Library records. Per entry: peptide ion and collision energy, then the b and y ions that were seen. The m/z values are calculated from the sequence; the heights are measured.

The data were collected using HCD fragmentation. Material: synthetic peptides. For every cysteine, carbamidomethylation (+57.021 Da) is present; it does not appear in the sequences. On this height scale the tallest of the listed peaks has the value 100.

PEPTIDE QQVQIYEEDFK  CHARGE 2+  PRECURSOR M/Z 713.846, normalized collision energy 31
* 147.11;31 y1
* 257.12;27 b2
* 294.18;57 y2
* 356.19;19 b3
* 409.21;19 y3
* 538.25;22 y4
* 667.29;37 y5
* 830.36;100 y6
* 943.44;66 y7
* 1071.50;39 y8
* 1170.57;43 y9

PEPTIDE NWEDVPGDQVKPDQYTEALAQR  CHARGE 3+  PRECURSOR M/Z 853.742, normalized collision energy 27
* 175.12;2 y1
* 301.13;20 b2
* 374.21;2 y3
* 430.17;9 b3
* 545.20;18 b4
* 558.34;3 y5
* 644.27;8 b5
* 687.38;1 y6
* 710.36;6 y12++
* 788.43;2 y7
* 823.93;3 y14++
* 881.44;3 y15++
* 909.95;3 y16++
* 951.49;2 y8
* 958.48;100 y17++
* 1008.01;13 y18++
* 1065.53;14 y19++
* 1079.55;2 y9
* 1130.05;27 y20++
* 1140.50;1 b10
* 1194.57;1 y10
* 1291.63;16 y11
* 1419.72;2 y12

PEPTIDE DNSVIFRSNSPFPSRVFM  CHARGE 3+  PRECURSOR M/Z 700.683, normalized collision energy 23
* 150.06;13 y1
* 230.08;36 b2
* 297.13;5 y2
* 317.11;22 b3
* 368.69;27 y6++
* 416.18;19 b4
* 442.23;2 y7++
* 490.75;47 y8++
* 517.26;3 b9++
* 529.26;9 b5
* 534.27;9 y9++
* 560.77;18 b10++
* 591.29;3 y10++
* 609.30;7 b11++
* 639.33;3 y5
* 676.33;1 b6
* 682.83;10 b12++
* 712.86;11 y12++
* 731.36;1 b13++
* 736.38;63 y6
* 786.39;45 y13++
* 832.43;2 b7
* 842.94;100 y14++
* 852.93;1 b15++
* 883.45;8 y7
* 892.47;28 y15++
* 902.46;5 b16++
* 919.46;2 b8
* 935.99;34 y16++
* 975.99;8 b17++
* 980.50;19 y8
* 1033.51;4 b9
* 1067.53;2 y9
* 1120.54;12 b10
* 1181.58;2 y10

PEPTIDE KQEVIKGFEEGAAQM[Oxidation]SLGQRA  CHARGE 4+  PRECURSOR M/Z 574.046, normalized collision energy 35
* 243.14;6 b4++
* 246.16;4 y2
* 257.16;4 b2
* 272.66;3 y5++
* 374.21;7 y3
* 386.20;4 b3
* 389.70;1 y7++
* 431.24;100 y4
* 463.25;1 b13+++
* 485.27;9 b4
* 489.25;3 y9++
* 530.30;3 b9++
* 544.32;28 y5
* 554.94;4 b15+++
* 594.82;3 b10++
* 598.36;15 b5
* 623.33;10 b11++
* 631.35;40 y6
* 658.85;16 b12++
* 682.32;3 y13++
* 694.36;15 b13++
* 726.45;1 b6
* 758.39;10 b14++
* 778.39;6 y7

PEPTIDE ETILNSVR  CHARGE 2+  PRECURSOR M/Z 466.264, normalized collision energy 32
* 175.12;21 y1
* 231.10;12 b2
* 274.19;5 y2
* 294.68;3 y5++
* 344.18;3 b3
* 361.22;28 y3
* 475.26;95 y4
* 588.35;100 y5
* 701.43;36 y6
* 802.48;3 y7

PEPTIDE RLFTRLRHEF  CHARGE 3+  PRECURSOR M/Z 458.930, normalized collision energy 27
* 166.09;100 y1
* 295.13;8 y2
* 337.71;53 b5++
* 432.19;64 y3
* 472.30;97 b7++
* 479.76;11 y7++
* 540.83;14 b8++
* 553.30;42 y8++
* 609.84;72 y9++
* 701.37;33 y5

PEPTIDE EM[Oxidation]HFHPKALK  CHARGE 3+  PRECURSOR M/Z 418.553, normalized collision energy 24
* 147.11;26 y1
* 277.09;8 b2
* 278.69;100 y5++
* 331.23;10 y3
* 347.22;15 y6++
* 349.64;10 b5++
* 414.14;5 b3
* 420.76;31 y7++
* 459.33;8 y4
* 489.29;85 y8++
* 497.73;8 b8++
* 554.27;33 b9++
* 556.38;54 y5
* 561.21;5 b4
* 562.81;13 y9++
* 693.44;8 y6
* 698.27;10 b5

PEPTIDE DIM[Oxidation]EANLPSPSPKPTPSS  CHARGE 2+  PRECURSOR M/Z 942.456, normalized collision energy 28
* 229.12;3 b2
* 290.13;19 y3
* 376.15;14 b3
* 488.24;6 y5
* 505.20;13 b4
* 576.23;15 b5
* 616.33;2 y6
* 690.28;15 b6
* 713.38;14 y7
* 800.41;2 y8
* 803.36;45 b7
* 884.94;4 y17++
* 889.94;5 b17++
* 897.47;22 y9
* 984.50;6 y10
* 1081.55;100 y11
* 1194.64;9 y12
* 1308.68;11 y13
* 1379.72;2 y14

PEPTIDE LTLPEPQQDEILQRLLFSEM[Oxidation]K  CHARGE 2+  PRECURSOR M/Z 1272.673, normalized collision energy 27
* 294.15;9 y2
* 510.22;17 y4
* 657.29;13 y5
* 770.38;4 y6
* 996.02;74 y16++
* 1022.52;9 b9
* 1039.56;4 y8
* 1109.06;100 y18++
* 1165.61;30 y19++
* 1264.64;13 b11
* 1522.83;9 y12
* 1888.05;4 b16
* 1991.03;4 y16

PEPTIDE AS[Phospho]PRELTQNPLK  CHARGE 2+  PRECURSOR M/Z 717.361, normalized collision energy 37
* 147.11;61 y1
* 260.20;30 y2
* 357.25;100 y3
* 471.29;16 y4
* 598.34;49 y10++
* 813.48;7 y7
* 942.53;10 y8